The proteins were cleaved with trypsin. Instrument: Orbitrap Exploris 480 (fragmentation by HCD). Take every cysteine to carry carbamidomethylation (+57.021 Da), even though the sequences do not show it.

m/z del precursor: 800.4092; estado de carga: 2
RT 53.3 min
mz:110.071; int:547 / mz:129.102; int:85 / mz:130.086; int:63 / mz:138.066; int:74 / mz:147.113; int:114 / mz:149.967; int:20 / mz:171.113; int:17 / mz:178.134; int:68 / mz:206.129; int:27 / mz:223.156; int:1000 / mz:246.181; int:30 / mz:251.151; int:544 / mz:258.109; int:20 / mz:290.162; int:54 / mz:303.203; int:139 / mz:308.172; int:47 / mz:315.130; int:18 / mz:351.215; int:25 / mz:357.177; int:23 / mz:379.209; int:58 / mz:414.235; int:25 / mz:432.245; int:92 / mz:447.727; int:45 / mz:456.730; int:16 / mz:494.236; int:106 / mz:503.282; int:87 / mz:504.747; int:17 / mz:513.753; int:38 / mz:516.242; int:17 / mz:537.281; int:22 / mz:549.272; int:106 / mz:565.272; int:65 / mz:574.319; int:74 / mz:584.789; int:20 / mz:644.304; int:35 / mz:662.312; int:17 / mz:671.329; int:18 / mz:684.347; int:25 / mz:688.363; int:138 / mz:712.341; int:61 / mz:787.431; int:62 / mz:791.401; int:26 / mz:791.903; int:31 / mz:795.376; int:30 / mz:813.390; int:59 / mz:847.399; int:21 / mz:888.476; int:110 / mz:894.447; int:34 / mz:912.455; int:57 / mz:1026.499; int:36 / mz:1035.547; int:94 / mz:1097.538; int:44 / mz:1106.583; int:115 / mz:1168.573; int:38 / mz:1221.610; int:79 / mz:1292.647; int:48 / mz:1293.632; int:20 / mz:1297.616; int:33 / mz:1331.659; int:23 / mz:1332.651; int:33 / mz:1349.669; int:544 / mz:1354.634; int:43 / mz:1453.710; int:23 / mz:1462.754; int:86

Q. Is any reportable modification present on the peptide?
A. No.

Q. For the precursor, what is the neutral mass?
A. Mass (neutral) 1598.804 Da, computed as (m/z − 1.00728) × 2.

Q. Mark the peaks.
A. 147.113 (y1 +K); 246.181 (y2 +V); 303.203 (y3 +G); 432.245 (y4 +E); 503.282 (y5 +A); 574.319 (y6 +A); 688.363 (y7 +N); 787.431 (y8 +V); 888.476 (y9 +T); 1035.547 (y10 +F); 1106.583 (y11 +A); 1221.610 (y12 +D); 1292.647 (y13 +A); 1349.669 (y14 +G); 1462.754 (y15 +I); 251.151 (b2 +HI); 308.172 (b3 +G); 379.209 (b4 +A); 494.236 (b5 +D); 565.272 (b6 +A); 712.341 (b7 +F); 813.390 (b8 +T); 912.455 (b9 +V); 456.730 (b9++); 1026.499 (b10 +N); 513.753 (b10++); 1097.538 (b11 +A); 549.272 (b11++); 1168.573 (b12 +A); 584.789 (b12++); 1297.616 (b13 +E); 1354.634 (b14 +G); 1453.710 (b15 +V); 129.102 (y1-H2O); 130.086 (y1-NH3); 414.235 (y4-H2O); 671.329 (y7-NH3); 1331.659 (y14-H2O); 1332.651 (y14-NH3); 290.162 (b3-H2O); 795.376 (b8-H2O); 894.447 (b9-H2O); 447.727 (b9-H2O++); 504.747 (b10-H2O++); 223.156 (a2); 351.215 (a4); 537.281 (a6); 684.347 (a7); 791.401 (parent-H2O++); 791.903 (parent-NH3++); 171.113 (IG internal); 258.109 (ADA internal); 315.130 (GADA internal); 357.177 (IGAD internal); 110.071 (imm(H))

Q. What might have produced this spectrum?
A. HIGADAFTVNAAEGVK
Probability: 0.99

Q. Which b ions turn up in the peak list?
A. b2, b3, b4, b5, b6, b7, b8, b9, b10, b11, b12, b13, b14 and b15.